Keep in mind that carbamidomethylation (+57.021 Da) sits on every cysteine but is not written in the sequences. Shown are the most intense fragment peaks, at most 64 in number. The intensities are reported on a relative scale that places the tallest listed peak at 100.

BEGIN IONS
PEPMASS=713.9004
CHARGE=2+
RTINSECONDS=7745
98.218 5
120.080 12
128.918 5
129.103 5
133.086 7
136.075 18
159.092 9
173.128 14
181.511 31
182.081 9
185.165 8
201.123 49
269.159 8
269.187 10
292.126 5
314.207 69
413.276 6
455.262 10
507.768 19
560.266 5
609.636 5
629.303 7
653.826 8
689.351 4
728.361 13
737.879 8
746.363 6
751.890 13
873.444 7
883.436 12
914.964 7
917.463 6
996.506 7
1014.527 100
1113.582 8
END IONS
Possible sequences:
1. SLLVPSDFLSVHL [0.99]
Modifications: none
Monoisotopic mass: 1425.7868 Da
Precursor mass error: -0.4 ppm
Matched intensity: 60%
Observed mass: 1425.786 Da
Cleavage: one end was not made by the enzyme
Ions assigned: y2 = 269.159; y4 = 455.262; y8 = 917.463; y9 = 1014.527; y9²⁺ = 507.768; y10 = 1113.582; b2 = 201.123; b3 = 314.207; b4 = 413.276; y9-H2O = 996.506; a2 = 173.128; imm. F = 120.080

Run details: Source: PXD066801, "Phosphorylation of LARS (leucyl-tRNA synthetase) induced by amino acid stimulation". The sample was sourced from Homo sapiens. Sample conditions: strain: HEK293T; material: cells; genotype: overexpression of FLAG-tagged LARS; extract: anti-FLAG affinity purification, in-gel digest of LARS band. The enzyme used for digestion was trypsin. MS/MS acquired on Orbitrap Eclipse.